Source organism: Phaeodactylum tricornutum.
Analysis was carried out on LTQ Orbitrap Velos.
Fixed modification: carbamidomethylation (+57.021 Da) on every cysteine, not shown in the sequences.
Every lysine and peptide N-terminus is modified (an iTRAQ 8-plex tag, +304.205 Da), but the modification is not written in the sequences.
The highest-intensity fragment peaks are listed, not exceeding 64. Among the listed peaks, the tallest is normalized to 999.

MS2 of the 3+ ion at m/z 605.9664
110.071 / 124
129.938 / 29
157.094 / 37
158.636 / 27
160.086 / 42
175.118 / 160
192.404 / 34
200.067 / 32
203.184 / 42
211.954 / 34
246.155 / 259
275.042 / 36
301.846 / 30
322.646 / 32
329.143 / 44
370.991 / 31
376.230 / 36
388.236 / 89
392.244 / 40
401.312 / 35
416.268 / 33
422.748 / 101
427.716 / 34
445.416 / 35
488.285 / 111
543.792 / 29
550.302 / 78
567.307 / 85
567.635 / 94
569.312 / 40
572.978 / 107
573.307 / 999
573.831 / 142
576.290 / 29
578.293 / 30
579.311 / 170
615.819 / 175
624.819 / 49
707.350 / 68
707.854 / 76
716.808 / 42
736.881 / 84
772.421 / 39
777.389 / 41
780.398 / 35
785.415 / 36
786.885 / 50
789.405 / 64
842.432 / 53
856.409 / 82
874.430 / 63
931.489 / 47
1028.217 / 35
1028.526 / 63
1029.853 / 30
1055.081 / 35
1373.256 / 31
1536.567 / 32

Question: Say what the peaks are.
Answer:
175.118: y1 +R
246.155: y2 +A
488.285: y4 +LE
777.389: y7 +SSD
874.430: y8 +P
392.244: b1 +S
388.236: b4^2+ +LNR
856.409: y8-H2O
422.748: b5-H3PO4^2+
615.819: b9-H3PO4^2+
736.881: b11-H3PO4^2+
772.421: b12-H3PO4^2+
573.307: parent-H3PO4^3+

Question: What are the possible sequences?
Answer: SLNRS[+79.9663]PSSDLEAR 0.99